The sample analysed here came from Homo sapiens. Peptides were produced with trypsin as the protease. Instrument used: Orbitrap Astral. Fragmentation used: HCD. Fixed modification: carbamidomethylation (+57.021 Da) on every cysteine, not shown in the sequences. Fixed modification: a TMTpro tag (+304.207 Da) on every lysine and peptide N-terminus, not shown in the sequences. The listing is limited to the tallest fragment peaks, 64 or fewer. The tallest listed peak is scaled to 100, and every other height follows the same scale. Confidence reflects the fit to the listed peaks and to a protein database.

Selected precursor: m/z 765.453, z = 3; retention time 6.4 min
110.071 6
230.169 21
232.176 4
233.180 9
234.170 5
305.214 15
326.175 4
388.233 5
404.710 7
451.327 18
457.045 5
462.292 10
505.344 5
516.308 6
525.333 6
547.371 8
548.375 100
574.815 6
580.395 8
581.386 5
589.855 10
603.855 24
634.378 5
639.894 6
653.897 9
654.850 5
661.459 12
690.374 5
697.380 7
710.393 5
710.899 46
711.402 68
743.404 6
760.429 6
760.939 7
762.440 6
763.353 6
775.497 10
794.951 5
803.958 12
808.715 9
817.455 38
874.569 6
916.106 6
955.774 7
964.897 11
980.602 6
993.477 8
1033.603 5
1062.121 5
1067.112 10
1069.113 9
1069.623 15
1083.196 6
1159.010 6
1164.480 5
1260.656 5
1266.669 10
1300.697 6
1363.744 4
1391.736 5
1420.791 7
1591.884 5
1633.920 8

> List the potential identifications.
#1 KGEGPEVDVNLPK, probability 99%

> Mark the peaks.
y2 (548.375); b8++ isotope (711.402); b8++ (710.899); b10++ (817.455); b6++ (603.855); y1 (451.327); cleaved tag (305.214); y3 (661.459); y4 (775.497); b3++ (462.292); b10 (1633.920); b8 (1420.791); b9++ (760.429); b4 (980.602); y5 (874.569)

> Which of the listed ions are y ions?
y1, y2, y3, y4 and y5.

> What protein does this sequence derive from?
Neuroblast differentiation-associated protein AHNAK (AHNAK, Q09666), residues 1140 to 1152.

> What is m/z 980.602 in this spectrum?
For m/z 980.602, the assignment is b4: the first 4 residues (KGEG), charge 1+.

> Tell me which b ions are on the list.
b3, b4, b6, b8, b9 and b10.